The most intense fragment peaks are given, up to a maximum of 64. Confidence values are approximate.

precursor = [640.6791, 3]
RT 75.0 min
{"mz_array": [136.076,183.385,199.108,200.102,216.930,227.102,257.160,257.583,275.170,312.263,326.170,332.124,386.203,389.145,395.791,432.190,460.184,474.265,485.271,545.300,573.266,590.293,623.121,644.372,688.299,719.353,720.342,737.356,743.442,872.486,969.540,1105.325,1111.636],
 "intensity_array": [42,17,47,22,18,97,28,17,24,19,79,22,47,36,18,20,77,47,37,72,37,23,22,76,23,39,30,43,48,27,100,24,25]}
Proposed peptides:
- QGYGALFLTPEVVAAQQK (confidence 0.99)
PTMs: none | Chemical formula: C88H138N22O26 | Calculated monoisotopic mass: 1919.0153 Da | Precursor mass error: +0.1 ppm | Observed mass: 1919.015 Da
Matched peaks: 275.170: y2, 474.265: y4, 545.300: y5, 644.372: y6, 743.442: y7, 872.486: y8, 969.540: y9, 485.271: y9^2, 590.293: b6, 737.356: b7, 257.160: y2-H2O, 386.203: y3-NH3, 332.124: b3-NH3, 389.145: b4-NH3, 460.184: b5-NH3, 573.266: b6-NH3, 719.353: b7-H2O, 720.342: b7-NH3, 199.108: int. TP, 200.102: int. AQ, 227.102: int. PE, 326.170: int. PEV, 136.076: imm Y

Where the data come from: For digestion, trypsin was used. Measured on Q Exactive (HCD).